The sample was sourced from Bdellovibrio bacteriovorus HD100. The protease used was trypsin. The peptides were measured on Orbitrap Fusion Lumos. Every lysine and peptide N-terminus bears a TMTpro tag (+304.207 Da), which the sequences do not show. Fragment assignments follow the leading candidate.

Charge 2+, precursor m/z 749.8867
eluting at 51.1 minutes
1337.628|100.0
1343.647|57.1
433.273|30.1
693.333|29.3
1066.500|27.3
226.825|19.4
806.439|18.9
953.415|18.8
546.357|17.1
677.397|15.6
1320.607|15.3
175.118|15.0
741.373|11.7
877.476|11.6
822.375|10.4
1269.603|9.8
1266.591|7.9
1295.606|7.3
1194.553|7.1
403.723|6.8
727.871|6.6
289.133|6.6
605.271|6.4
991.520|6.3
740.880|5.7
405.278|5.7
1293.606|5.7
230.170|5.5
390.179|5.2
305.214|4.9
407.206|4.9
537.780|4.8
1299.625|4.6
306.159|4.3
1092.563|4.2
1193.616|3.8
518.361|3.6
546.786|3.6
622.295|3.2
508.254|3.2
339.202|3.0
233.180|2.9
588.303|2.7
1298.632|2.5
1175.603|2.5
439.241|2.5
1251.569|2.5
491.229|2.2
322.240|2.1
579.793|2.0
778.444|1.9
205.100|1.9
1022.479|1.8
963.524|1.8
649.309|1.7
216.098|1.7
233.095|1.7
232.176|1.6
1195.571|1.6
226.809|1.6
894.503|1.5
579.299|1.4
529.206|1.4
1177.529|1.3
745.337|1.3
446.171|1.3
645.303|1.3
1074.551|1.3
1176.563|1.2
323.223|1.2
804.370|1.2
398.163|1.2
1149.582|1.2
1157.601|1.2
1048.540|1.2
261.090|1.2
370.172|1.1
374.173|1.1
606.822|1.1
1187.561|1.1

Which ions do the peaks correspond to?
175.118 [y1 +R], 306.159 [y2 +M], 407.206 [y3 +T], 508.254 [y4 +T], 622.295 [y5 +N], 693.333 [y6 +A], 822.375 [y7 +E], 953.415 [y8 +M], 1066.500 [y9 +L], 433.273 [b1 +Q], 546.357 [b2 +L], 677.397 [b3 +M], 806.439 [b4 +E], 877.476 [b5 +A], 991.520 [b6 +N], 1092.563 [b7 +T], 1193.616 [b8 +T], 289.133 [y2-NH3], 390.179 [y3-NH3], 491.229 [y4-NH3], 605.271 [y5-NH3], 804.370 [y7-H2O], 1074.551 [b7-H2O], 1175.603 [b8-H2O], 405.278 [a1], 518.361 [a2], 778.444 [a4], 963.524 [a6], 740.880 [parent-H2O^2], 741.373 [parent-NH3^2], 205.100 [int(TM-CO)], 216.098 [int(NT)], 233.095 [int(TM)], 261.090 [int(ME)], 374.173 [int(LME)], 446.171 [int(MEAN)], 305.214 [whole tag]

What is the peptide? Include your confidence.
1) QLMEANTTMR (confidence 99%)

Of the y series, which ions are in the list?
y1, y2, y3, y4, y5, y6, y7, y8 and y9.